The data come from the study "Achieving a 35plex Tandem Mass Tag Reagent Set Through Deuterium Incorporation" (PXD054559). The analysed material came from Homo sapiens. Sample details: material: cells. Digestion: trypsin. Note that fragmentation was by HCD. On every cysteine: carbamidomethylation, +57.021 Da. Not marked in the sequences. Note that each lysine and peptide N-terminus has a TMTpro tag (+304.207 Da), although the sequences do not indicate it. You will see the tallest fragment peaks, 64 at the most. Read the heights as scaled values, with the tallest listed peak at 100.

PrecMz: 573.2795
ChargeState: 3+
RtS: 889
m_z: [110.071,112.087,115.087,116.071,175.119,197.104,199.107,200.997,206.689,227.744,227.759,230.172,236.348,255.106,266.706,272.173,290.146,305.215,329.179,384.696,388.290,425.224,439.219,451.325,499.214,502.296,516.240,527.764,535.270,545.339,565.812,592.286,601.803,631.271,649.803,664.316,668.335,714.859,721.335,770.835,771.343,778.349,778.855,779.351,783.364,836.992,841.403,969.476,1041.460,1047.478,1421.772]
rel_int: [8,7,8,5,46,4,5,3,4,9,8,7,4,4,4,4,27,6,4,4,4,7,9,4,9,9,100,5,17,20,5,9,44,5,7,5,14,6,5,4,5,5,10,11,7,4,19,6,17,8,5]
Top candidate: DDEGRPLDPEDR
Assignment confidence: very high
Molecular formula: C64[13C]7H113N19[15N]2O28
Theoretical neutral mass: 1716.8239 Da
Mass error: -4.2 ppm
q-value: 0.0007
Species: Homo sapiens
Order not shown by the fragments: P6-L7, P9-E10
Explained peaks:
112.09 → imm. R-NH3
175.12 → y1
290.15 → y2
305.22 → whole tag
439.22 → b5^2
499.21 → y4-NH3
516.24 → y4
527.76 → y9^2
535.27 → b2
592.29 → y10^2
601.80 → b8^2
631.27 → y5
649.80 → y11^2
664.32 → b3
714.86 → b10^2
721.34 → b4
841.40 → y7